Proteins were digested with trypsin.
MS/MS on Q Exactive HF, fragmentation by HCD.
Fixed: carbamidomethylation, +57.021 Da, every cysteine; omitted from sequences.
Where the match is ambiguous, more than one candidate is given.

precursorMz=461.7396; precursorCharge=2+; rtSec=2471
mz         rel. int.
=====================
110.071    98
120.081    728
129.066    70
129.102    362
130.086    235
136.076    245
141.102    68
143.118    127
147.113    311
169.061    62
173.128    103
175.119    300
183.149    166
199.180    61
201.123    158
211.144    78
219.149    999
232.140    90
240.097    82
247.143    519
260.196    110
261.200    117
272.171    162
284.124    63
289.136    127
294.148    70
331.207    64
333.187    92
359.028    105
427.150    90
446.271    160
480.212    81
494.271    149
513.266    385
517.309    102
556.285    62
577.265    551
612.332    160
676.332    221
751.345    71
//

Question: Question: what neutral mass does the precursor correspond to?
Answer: It comes to 921.465 Da, via (m/z − 1.00728) × 2.

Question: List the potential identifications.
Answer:
1. FVVPGEM(ox)K | 0.99

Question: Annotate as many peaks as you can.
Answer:
y1: 147.113
y2: 294.148
y4: 480.212
y5: 577.265
y5^2: 289.136
y6: 676.332
b2: 247.143
y1-H2O: 129.102
y1-NH3: 130.086
y5-CH4SO: 513.266
y6-CH4SO: 612.332
a2: 219.149
int PGE: 284.124
immonium F: 120.081

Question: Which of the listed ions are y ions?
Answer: y1, y2, y4, y5 and y6.

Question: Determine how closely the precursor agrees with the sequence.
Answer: With a calculated m/z of 461.7388, the error comes to +1.8 ppm.

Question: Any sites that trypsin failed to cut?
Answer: Missed sites: 0.

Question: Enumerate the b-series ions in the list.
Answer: b2.